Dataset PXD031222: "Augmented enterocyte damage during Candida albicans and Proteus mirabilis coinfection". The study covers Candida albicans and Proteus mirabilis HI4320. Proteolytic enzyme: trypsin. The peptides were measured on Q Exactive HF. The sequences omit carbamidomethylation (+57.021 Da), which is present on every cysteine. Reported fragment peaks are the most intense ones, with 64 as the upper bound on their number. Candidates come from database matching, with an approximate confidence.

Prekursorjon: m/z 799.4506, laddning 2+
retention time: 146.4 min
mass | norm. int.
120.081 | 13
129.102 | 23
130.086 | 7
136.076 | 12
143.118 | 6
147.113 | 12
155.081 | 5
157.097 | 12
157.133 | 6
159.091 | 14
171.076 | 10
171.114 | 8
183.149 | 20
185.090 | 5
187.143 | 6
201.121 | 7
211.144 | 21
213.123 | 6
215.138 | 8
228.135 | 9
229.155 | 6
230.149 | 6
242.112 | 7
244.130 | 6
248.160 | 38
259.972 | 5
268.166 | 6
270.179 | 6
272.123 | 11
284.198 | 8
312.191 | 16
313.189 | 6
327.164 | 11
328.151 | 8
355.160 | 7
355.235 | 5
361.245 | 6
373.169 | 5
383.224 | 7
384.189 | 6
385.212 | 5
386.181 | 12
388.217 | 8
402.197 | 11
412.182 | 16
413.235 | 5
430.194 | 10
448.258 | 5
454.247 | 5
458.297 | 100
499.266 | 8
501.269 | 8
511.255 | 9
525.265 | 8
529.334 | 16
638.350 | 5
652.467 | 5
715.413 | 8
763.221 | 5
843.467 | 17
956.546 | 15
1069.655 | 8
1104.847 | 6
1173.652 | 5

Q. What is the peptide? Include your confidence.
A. VGTDGVLLGAWAPITK
Reliability: 98%
Next best: none

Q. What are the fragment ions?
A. y1 = 147.113; y2 = 248.160; y3 = 361.245; y4 = 458.297; y5 = 529.334; y6 = 715.413; y8 = 843.467; b2 = 157.097; b4 = 373.169; b5 = 430.194; y1-NH3 = 130.086; y8-H2O^2 = 413.235; b4-H2O = 355.160; b5-H2O = 412.182; b6-H2O = 511.255; a2 = 129.102; a3 = 230.149; a5 = 402.197; int. LG-CO = 143.118; int. LG = 171.114; int. PI-CO = 183.149; int. IT-CO = 187.143; int. PI = 211.144; int. IT = 215.138; int. GVL = 270.179; int. DGV = 272.123; int. LLG = 284.198; int. PIT = 312.191; int. LLGA = 355.235; int. GAWA = 386.181; imm. W = 159.091

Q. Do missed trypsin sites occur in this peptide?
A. No site was missed.